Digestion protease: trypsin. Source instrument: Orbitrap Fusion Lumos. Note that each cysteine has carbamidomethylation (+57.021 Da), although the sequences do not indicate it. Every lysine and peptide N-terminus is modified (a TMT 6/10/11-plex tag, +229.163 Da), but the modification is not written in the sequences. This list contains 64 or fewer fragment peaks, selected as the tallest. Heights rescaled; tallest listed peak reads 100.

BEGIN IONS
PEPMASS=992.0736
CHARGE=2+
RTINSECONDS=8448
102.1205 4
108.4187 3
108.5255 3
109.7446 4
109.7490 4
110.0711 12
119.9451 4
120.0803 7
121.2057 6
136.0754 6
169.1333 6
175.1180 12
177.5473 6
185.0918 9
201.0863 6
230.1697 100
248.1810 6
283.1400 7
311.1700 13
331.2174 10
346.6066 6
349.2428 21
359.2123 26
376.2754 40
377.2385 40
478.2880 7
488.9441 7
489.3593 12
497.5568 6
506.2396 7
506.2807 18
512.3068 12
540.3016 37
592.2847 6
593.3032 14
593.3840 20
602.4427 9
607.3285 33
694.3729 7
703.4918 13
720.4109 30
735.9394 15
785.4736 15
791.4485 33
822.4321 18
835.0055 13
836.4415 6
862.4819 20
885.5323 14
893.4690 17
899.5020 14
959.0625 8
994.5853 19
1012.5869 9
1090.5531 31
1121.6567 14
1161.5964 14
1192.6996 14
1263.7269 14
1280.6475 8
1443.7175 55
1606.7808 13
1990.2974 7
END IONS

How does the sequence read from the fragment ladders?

Precursor neutral mass is 1982.133 Da (m/z 992.0736, charge state 2+).

We read the y series from the C-terminus, starting from water plus a proton (19.018):
y1 376.2754: +357.2576 = K(+229.16)
y2 489.3593: +113.0839 = L/I
y3 602.4427: +113.0834 = L/I
y4 703.4918: +101.0491 = T
y ion 1121.6567: +418.1649 = a gap of unknown composition
y ion 1192.6996: +71.0429 = A
y ion 1263.7269: +71.0273 = A
The last y ion falls 719.41 short of MH+, which corresponds to a gap of unknown composition

The b series is read from the N-terminus and starts from a proton (1.007):
b1 359.2123: +358.2050 = E with the terminal +229.16
b2 506.2807: +147.0684 = F
b3 607.3285: +101.0478 = T
b4 720.4109: +113.0824 = L/I
b5 791.4485: +71.0376 = A
b6 862.4819: +71.0334 = A
b ion 1280.6475: +418.1656 = a gap of unknown composition

Result: EFTLAA[gap 418.1656]TLLK, incomplete where a mass is shown. Leu and Ile weigh the same, so both are written L.

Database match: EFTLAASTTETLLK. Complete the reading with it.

Gap 418.1656 -> STTE (418.170)
Calculated mass 1982.134 Da; observed 1982.133 Da.

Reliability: secure, 99%
Identified fragments:
230.1697 → intact tag
376.2754 → y1
607.3285 → b3
791.4485 → b5
720.4109 → b4
359.2123 → b1
862.4819 → b6
506.2807 → b2
1192.6996 → y9
1121.6567 → y8
1263.7269 → y10
703.4918 → y4
489.3593 → y2
331.2174 → a1
602.4427 → y3
1280.6475 → b10
478.2880 → a2
120.0803 → immonium F